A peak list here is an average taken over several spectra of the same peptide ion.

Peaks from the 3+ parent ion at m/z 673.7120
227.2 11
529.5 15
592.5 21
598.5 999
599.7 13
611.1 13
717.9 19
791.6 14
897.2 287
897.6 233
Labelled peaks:
  897.2 y14^2+
  598.5 y14^3+
  227.2 b2
  592.5 y14-H2O^3+
Shortlist:
#1 LLPNFTLYPQFIFHLR (90%)
PTMs: none
Elemental formula: C101H147N23O21
Source protein: Protein transport protein sec23-2 (sec232, O94672)
Species: Schizosaccharomyces pombe
Order not shown by the fragments: P3-R16

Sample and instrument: Taxonomy: Schizosaccharomyces pombe. Fragmentation was done with CID. Expect fragment mass errors of up to 0.5 m/z.